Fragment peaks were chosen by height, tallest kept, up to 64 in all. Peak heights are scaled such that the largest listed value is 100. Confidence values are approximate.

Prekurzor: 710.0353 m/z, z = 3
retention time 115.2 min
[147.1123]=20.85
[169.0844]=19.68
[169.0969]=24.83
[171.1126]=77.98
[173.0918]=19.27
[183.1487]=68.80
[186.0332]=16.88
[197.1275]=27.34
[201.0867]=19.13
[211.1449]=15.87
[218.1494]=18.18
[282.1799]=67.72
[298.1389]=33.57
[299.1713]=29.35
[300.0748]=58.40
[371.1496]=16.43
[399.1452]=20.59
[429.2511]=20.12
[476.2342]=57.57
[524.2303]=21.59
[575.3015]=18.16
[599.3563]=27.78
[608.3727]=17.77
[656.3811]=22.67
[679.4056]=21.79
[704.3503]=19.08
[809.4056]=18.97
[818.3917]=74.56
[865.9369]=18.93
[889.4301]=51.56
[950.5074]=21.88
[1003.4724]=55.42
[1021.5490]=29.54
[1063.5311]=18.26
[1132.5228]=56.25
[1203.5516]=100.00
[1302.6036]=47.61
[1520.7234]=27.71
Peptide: AVVGAPIAFVAENANEVEEAK (0.99)
Modifications: none | Mass error: -0.3 ppm | Share of listed intensity explained: 73% | From protein: Dihydrolipoamide acetyltransferase component of pyruvate dehydrogenase complex (CHLRE_03g158900v5, A0A2K3DW88) | Species: Chlamydomonas reinhardtii | Precursor neutral mass: 2127.084 Da | Residues the ladder does not order: A1-V2, V3-A5, P6-I7
Ion assignments: y1 147.1123, internal AP 169.0969, b2 171.1126, internal AE-CO 173.0918, internal PI-CO 183.1487, internal AE 201.0867, internal PI 211.1449, y2 218.1494, internal API 282.1799, internal PIAF 429.2511, y4 476.2342, y5 575.3015, internal PIAFVA 599.3563, b7 608.3727, b8 679.4056, y6 704.3503, y7 818.3917, y16++ 865.9369, y8 889.4301, y9 1003.4724, y10 1132.5228, y11 1203.5516, y12 1302.6036, y14 1520.7234

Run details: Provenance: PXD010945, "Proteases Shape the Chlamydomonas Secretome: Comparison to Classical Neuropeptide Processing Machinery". Source species: Chlamydomonas reinhardtii. Cleaved with trypsin. Data were collected on Orbitrap Fusion.